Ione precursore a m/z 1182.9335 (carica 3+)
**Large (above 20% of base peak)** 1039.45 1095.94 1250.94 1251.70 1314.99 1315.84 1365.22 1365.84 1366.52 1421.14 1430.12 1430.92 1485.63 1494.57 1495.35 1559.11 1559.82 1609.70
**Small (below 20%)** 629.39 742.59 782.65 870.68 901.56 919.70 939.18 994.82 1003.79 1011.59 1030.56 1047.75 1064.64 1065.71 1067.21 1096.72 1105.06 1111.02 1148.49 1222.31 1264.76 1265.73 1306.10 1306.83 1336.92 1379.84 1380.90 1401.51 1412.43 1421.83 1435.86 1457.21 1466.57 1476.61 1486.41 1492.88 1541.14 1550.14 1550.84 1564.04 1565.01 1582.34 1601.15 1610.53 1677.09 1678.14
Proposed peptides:
- DTLTEEETQFYIAETVLAIDSIH(+57.02)QLGFIHR	0.70
- DTLTEEETQFYIAETVLAIDSIHQLGFIH(+57.02)R	0.15
The site of the modification is ambiguous.
Source protein: Serine/threonine-protein kinase 38 (Stk38, Q91VJ4); Measured neutral mass: 3545.779 Da
Peaks accounted for (first sequence):
629.39 → y5
742.59 → y6
870.68 → y7
1064.64 → y8
1264.76 → y10
1379.84 → y11
1492.88 → y12
1564.04 → y13
782.65 → y13 2+
1677.09 → y14
939.18 → y16 2+
1003.79 → y17 2+
1039.45 → y18 2+
1095.94 → y19 2+
1250.94 → y21 2+
1314.99 → y22 2+
1365.22 → y23 2+
1430.12 → y24 2+
1494.57 → y25 2+
1559.11 → y26 2+
1609.70 → y27 2+
1111.02 → y28 3+
1065.71 → y8 isotope
1265.73 → y10 isotope
1380.90 → y11 isotope
1565.01 → y13 isotope
1678.14 → y14 isotope

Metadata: In terms of species, the sample is from Mus musculus. The study asks whether TET1 has catalytic activity-independent functions at bivalent genes in mouse embryonic stem cells by mapping its protein interactome. FLAG-tagged TET1 immunoprecipitates were compared with empty-vector immunoprecipitates by SILAC, in two label-swapped biological replicates. The sample: material: embryonic stem cells; silac mix: empty vector IP (light) vs Tet1 FLAG IP (heavy). The digest was prepared with trypsin. Spectra from LTQ Orbitrap Velos, fragmentation method CID. Low-resolution MS/MS; allow 0.5 m/z on fragment masses.